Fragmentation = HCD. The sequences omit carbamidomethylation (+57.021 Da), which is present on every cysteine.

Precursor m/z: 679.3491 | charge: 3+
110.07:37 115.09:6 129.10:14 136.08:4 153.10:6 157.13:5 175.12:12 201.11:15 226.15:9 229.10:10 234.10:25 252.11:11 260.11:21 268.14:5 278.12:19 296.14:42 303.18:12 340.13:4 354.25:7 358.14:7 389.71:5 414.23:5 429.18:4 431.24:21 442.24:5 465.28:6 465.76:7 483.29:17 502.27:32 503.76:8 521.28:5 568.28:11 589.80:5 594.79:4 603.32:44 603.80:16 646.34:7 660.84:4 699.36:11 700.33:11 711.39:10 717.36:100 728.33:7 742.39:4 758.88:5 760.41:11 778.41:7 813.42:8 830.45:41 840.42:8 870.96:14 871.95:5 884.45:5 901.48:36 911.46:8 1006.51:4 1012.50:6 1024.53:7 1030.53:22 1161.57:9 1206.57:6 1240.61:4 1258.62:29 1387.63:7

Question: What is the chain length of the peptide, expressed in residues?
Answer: 19 residues.

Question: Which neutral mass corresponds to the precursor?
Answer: 2035.025 Da, found by subtracting 1.00728 from the m/z and multiplying the difference by 3.

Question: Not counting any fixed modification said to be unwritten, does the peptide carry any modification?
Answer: The answer is no.

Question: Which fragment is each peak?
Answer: 110.07 (immonium H), 175.12 (y(1)), 201.11 (PM-CO internal), 226.15 (PK internal), 229.10 (PM internal), 268.14 (a(3)), 278.12 (b(3)-H2O), 296.14 (b(3)), 303.18 (y(3)), 340.13 (EPM-H2O internal), 354.25 (PKK internal), 358.14 (EPM internal), 389.71 (b(7)²⁺), 429.18 (PMEA internal), 431.24 (y(4)), 442.24 (y(9)-H2O²⁺), 483.29 (PKKE internal), 502.27 (y(5)), 503.76 (b(9)²⁺), 521.28 (b(5)), 568.28 (b(10)²⁺), 594.79 (b(11)-H2O²⁺), 603.32 (y(6)), 603.80 (b(11)²⁺), 699.36 (y(7)-H2O), 700.33 (y(7)-NH3), 711.39 (PKKEPM internal), 717.36 (y(7)), 758.88 (b(14)-H2O²⁺), 760.41 (b(7)-H2O), 813.42 (y(8)-NH3), 830.45 (y(8)), 870.96 (y(16)²⁺), 884.45 (y(9)-NH3), 901.48 (y(9)), 1006.51 (b(9)), 1030.53 (y(10)), 1161.57 (y(11)), 1240.61 (y(12)-H2O), 1258.62 (y(12))

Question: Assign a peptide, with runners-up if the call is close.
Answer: GTHPKKEPMEALNTAQGAR
Estimated confidence: 99%

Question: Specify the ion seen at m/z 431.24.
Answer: Ion y(4) is the peak at m/z 431.24: the last 4 residues (QGAR), charge 1+.

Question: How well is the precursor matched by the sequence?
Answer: The calculated value is m/z 679.3496, and the resulting error is -0.7 ppm.

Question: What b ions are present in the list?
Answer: b3, b5, b7, b9, b10 and b11.

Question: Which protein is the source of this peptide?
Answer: Transmembrane protein 65 (TMEM65, Q6PI78), residues 55 to 73.